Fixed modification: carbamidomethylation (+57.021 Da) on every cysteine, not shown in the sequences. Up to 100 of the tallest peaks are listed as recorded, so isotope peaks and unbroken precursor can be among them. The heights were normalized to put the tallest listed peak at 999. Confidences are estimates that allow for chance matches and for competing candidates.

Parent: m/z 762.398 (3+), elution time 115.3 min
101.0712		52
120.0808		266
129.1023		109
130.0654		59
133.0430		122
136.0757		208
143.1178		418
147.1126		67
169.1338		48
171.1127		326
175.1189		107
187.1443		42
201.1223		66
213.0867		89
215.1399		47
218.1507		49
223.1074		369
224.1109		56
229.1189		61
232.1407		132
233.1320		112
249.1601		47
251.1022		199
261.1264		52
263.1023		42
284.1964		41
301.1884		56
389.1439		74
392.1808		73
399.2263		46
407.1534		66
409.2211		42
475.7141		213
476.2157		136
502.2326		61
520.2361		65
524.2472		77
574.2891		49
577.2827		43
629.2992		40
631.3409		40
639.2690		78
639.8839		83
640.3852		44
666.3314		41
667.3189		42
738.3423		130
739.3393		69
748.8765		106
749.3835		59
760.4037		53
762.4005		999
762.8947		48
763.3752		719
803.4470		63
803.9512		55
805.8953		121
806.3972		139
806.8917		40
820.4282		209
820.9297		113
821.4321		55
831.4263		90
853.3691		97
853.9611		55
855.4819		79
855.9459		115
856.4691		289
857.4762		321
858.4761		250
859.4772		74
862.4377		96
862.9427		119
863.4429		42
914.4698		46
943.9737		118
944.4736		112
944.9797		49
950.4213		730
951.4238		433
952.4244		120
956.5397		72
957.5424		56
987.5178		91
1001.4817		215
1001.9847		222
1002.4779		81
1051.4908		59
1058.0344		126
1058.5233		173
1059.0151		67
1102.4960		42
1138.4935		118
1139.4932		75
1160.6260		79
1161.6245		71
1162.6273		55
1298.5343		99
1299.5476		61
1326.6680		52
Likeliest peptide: AVIDYLNGLSDHGVASVLNDGR (confidence 0.90)
PTMs: none; Formula: C98H157N29O34; Theoretical neutral mass: 2284.1448 Da; Explained intensity: 26%; Backbone bonds with an ion: 12 of 21; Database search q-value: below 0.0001; Precursor neutral mass: 2284.172 Da; Order not shown by the fragments: A1-V2, G8-H12, G13-V14, S16-V17, L18-D20
Peak identities:
136.0757  imm(Y)
143.1178  a2
171.1127  b2
175.1189  y1
232.1407  y2
284.1964  b3
392.1808  IDY internal
399.2263  b4
574.2891  y5
748.8765  y15(2+)
749.3835  y15(2+) iso1
760.4037  y7
805.8953  y16(2+)
806.3972  y16(2+) iso1
806.8917  y16(2+) iso2
831.4263  y8
862.4377  y17(2+)
862.9427  y17(2+) iso1
863.4429  y17(2+) iso2
943.9737  y18(2+)
944.4736  y18(2+) iso1
944.9797  y18(2+) iso2
987.5178  y10
1001.4817  y19(2+)
1001.9847  y19(2+) iso1
1002.4779  y19(2+) iso2
1058.0344  y20(2+)
Looks chimeric with: SYSSIFSTLCSTPDVDDAYR, 3+, precursor 762.01. Ions: b2 251.1022, y3 409.2211, y4 524.2472, y5 639.2690, y6 738.3423, y7 853.3691, y8 950.4213, y10 1138.4935, y11 1298.5343

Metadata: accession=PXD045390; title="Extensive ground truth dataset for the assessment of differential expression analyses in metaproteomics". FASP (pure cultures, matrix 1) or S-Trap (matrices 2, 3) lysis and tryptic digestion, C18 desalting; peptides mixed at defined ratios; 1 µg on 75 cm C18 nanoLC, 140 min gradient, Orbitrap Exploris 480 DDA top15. Digestion of the proteins employed trypsin. The instrument was Orbitrap Exploris 480, and the fragmentation method was HCD.